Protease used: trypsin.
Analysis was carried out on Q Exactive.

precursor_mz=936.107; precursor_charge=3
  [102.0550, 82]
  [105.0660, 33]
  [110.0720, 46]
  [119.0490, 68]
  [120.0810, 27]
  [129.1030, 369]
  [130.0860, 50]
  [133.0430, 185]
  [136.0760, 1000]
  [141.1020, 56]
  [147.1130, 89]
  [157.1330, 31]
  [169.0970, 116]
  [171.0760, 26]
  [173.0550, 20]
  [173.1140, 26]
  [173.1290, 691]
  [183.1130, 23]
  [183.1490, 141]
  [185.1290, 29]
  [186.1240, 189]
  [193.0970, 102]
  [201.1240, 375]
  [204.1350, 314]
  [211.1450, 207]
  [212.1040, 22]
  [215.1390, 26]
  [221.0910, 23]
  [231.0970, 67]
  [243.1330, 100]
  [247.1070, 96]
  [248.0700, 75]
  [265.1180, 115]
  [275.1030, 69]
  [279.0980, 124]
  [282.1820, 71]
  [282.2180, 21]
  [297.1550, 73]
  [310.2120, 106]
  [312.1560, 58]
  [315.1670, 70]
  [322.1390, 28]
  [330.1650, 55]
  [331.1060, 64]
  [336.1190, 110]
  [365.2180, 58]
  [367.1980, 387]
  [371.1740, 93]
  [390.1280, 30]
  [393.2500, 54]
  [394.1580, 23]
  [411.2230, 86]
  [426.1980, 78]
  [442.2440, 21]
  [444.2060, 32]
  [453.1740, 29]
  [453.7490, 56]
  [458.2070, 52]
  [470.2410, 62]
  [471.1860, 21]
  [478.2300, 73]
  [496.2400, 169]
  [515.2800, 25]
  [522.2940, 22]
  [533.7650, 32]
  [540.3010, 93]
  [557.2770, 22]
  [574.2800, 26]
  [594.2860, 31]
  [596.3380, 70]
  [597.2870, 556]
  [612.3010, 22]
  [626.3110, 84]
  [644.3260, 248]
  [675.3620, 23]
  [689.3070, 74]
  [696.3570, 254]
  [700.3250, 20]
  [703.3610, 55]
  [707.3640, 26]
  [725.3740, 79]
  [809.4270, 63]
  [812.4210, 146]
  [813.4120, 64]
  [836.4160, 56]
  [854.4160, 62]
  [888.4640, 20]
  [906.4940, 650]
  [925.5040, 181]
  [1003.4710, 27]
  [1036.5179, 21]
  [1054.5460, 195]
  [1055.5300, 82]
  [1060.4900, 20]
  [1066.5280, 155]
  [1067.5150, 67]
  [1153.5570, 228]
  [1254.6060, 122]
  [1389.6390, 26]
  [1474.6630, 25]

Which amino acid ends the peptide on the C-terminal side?
Lysine, symbol K.

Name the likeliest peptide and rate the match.
SLEGKEPALEYDGYTSC[Carbamidomethyl]PLVTEYGK
Match confidence: 99%

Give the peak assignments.
m/z 102.06: immonium E
m/z 129.10: y1-H2O
m/z 130.09: y1-NH3
m/z 133.04: immonium C(cam)
m/z 136.08: immonium Y
m/z 141.10: int. PA-CO
m/z 147.11: y1
m/z 157.13: int. AL-CO
m/z 169.10: int. PA
m/z 173.06: int. DG
m/z 173.13: a2
m/z 183.11: b2-H2O
m/z 183.15: int. PL-CO
m/z 185.13: int. AL
m/z 186.12: y2-H2O
m/z 193.10: int. GY-CO
m/z 201.12: b2
m/z 204.14: y2
m/z 211.15: int. PL
m/z 215.14: int. LE-CO
m/z 221.09: int. GY
m/z 231.10: int. TE
m/z 243.13: int. LE
m/z 247.11: int. YT-H2O
m/z 248.07: int. SC[Carbamidomethyl]
m/z 265.12: int. YT
m/z 279.10: int. YD
m/z 282.18: int. PAL
m/z 297.16: int. EGK-H2O
m/z 310.21: int. PLV
m/z 312.16: b3-H2O
m/z 315.17: int. EGK
m/z 322.14: int. GYT
m/z 330.17: b3
m/z 336.12: int. YDG
m/z 367.20: y3
m/z 371.17: int. C[Carbamidomethyl]PL
m/z 394.16: int. TEY
m/z 411.22: int. EPAL
m/z 444.21: int. EGKE
m/z 453.75: y8²⁺
m/z 458.21: int. SC[Carbamidomethyl]PL
m/z 470.24: int. C[Carbamidomethyl]PLV
m/z 478.23: y4-H2O
m/z 496.24: y4
m/z 515.28: b5
m/z 533.77: y9²⁺
m/z 540.30: int. PLVTE
m/z 597.29: y5
m/z 626.31: b6-H2O
m/z 644.33: b6
m/z 696.36: y6
m/z 700.33: y12-H2O²⁺
m/z 812.42: b8
m/z 906.49: y8
m/z 925.50: b9
m/z 1036.52: b10-H2O
m/z 1054.55: b10
m/z 1066.53: y9
m/z 1153.56: y10
m/z 1254.61: y11
m/z 1389.64: b13